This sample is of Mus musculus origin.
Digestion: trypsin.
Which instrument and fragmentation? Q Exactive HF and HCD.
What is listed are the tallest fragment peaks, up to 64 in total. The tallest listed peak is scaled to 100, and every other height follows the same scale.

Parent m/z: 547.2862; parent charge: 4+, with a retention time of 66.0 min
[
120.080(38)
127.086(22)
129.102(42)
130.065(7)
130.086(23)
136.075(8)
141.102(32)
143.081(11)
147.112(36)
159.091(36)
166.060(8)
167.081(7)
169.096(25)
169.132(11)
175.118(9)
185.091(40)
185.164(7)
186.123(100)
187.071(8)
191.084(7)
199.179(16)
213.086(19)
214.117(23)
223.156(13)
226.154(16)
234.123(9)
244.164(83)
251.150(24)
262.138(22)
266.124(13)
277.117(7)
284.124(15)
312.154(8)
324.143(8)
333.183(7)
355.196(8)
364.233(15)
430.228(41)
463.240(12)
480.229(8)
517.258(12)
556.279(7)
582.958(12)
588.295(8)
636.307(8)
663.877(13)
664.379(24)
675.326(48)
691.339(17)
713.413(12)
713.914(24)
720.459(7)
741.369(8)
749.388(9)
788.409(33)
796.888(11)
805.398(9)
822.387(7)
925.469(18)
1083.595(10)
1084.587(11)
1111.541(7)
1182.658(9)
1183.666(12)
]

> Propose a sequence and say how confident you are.
NVLLHQAGEIWHISASPADK - 0.99

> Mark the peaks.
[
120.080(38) [none]
127.086(22) [none]
129.102(42) [y1-18]
130.065(7) [none]
130.086(23) [y1-17]
136.075(8) [none]
141.102(32) [internal PA-28]
143.081(11) [none]
147.112(36) [y1]
159.091(36) [imm(W)]
166.060(8) [none]
167.081(7) [internal SP-18]
169.096(25) [internal PA]
169.132(11) [none]
175.118(9) [none]
185.091(40) [internal SP]
185.164(7) [none]
186.123(100) [a2]
187.071(8) [internal GE]
191.084(7) [none]
199.179(16) [none]
213.086(19) [none]
214.117(23) [b2]
223.156(13) [internal LH-28]
226.154(16) [none]
234.123(9) [none]
244.164(83) [none]
251.150(24) [internal LH]
262.138(22) [y2]
266.124(13) [internal HQ]
277.117(7) [none]
284.124(15) [internal PAD]
312.154(8) [none]
324.143(8) [internal WH]
333.183(7) [none]
355.196(8) [none]
364.233(15) [internal LLH]
430.228(41) [y4]
463.240(12) [y9(2+)]
480.229(8) [none]
517.258(12) [y5]
556.279(7) [y10(2+)]
582.958(12) [y16(3+)]
588.295(8) [y6]
636.307(8) [none]
663.877(13) [none]
664.379(24) [none]
675.326(48) [y7]
691.339(17) [none]
713.413(12) [none]
713.914(24) [none]
720.459(7) [none]
741.369(8) [y14(2+)]
749.388(9) [none]
788.409(33) [y8]
796.888(11) [y15-17(2+)]
805.398(9) [y15(2+)]
822.387(7) [none]
925.469(18) [y9]
1083.595(10) [none]
1084.587(11) [none]
1111.541(7) [y10]
1182.658(9) [none]
1183.666(12) [none]
]

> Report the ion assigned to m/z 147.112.
m/z 147.112 is identified as y1, representing the last residue (K), charge 1+.

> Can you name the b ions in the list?
b2.